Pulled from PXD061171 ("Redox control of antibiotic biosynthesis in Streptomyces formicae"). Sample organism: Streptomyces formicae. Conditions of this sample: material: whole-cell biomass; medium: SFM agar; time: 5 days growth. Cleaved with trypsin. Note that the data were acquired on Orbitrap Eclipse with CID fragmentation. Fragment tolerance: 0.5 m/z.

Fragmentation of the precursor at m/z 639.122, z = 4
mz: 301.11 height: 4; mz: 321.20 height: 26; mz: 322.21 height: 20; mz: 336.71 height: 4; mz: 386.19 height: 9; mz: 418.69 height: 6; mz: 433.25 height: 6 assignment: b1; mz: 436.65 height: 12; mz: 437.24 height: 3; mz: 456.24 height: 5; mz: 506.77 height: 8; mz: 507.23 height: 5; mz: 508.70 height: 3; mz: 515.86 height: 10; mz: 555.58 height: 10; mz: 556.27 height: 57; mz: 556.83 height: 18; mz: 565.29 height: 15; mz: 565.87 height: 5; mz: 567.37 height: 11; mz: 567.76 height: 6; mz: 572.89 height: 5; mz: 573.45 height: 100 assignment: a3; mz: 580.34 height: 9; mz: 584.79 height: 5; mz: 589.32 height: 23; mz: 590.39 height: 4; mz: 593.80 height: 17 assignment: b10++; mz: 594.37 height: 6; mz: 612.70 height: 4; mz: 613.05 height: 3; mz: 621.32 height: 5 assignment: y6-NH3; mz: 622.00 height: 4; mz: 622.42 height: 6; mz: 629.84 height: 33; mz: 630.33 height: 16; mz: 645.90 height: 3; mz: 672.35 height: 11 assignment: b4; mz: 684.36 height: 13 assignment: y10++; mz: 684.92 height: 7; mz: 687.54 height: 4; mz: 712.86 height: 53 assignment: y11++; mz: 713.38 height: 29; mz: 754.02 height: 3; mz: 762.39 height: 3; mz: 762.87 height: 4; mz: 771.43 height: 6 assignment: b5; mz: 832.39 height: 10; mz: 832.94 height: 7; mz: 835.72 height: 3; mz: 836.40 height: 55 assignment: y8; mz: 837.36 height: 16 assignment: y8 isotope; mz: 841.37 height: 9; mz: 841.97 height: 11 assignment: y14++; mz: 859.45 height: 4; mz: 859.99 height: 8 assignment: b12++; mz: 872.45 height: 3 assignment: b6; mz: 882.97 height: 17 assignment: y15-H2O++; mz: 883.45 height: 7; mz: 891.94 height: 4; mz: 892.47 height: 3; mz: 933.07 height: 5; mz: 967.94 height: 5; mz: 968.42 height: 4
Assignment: (+304.21)-QPAAVTGTVGVK(+304.21)PTYGGVSR
How sure: 90%
Modifications: a TMTpro tag on the N-terminus and a TMTpro tag on K12
Chemical formula: C101[13C]14H191N27[15N]4O33
Calculated monoisotopic mass: 2552.4572 Da
Intensity explained: 41%
Organism: Streptomyces formicae
Order not fixed by the main ion series: P2-A4, G7-V9, V11-K12, P13-R20